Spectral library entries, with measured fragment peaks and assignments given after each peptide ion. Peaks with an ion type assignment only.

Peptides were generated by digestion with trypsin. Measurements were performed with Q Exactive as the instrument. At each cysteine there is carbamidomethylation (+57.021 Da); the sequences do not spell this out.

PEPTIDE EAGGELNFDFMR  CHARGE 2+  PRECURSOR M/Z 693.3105
102.0559 / 0.628 = a1
120.0819 / 0.749 = imm. F
173.0932 / 0.704 = a2
175.1206 / 0.911 = y1
297.1186 / 0.204 = b4-H2O
453.2270 / 0.505 = y3
568.2584 / 0.209 = y4
715.3289 / 0.356 = y5
829.3638 / 1.000 = y6
942.4457 / 0.784 = y7
1185.5251 / 0.666 = y10
Conf.: near certain

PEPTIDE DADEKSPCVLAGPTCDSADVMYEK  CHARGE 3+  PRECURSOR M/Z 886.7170
187.0716 / 0.089 = b2
258.1465 / 0.098 = y2-H2O
276.1577 / 0.177 = y2
302.0995 / 0.164 = b3
439.2235 / 0.327 = y3
452.1797 / 0.148 = b8++
474.1636 / 0.104 = internal-PTCD
570.2646 / 0.438 = y4
669.3348 / 0.152 = y5
708.2927 / 0.963 = y12++
727.8109 / 0.130 = y13-H2O++
736.8157 / 0.367 = y13++
784.3561 / 0.104 = y6
855.3998 / 0.142 = y7
903.3627 / 0.492 = b8
942.4285 / 0.406 = y8
1002.4192 / 1.000 = b9
1057.4645 / 0.454 = y9
1115.5039 / 0.155 = b10
1186.5403 / 0.144 = b11
1217.4810 / 0.388 = y10
1243.5637 / 0.321 = b12
1318.5353 / 0.157 = y11
1415.5758 / 0.604 = y12
1472.6031 / 0.616 = y13
1543.6488 / 0.350 = y14
Conf.: near certain

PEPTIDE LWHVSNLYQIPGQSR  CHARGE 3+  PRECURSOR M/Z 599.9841
136.0761 / 0.414 = imm. Y
159.0915 / 0.094 = imm. W
175.1195 / 0.096 = y1
272.1760 / 0.188 = a2
272.6456 / 0.238 = y5++
292.1302 / 0.038 = internal-YQ
300.1713 / 0.096 = b2
437.2317 / 0.044 = b3
447.2337 / 0.088 = y4
527.2606 / 0.031 = y5-NH3
544.2855 / 1.000 = y5
657.3735 / 0.124 = y6
737.3796 / 0.068 = b6
785.4296 / 0.113 = y7
850.4623 / 0.218 = b7
1013.5305 / 0.099 = b8
1141.5807 / 0.108 = b9
Conf.: near certain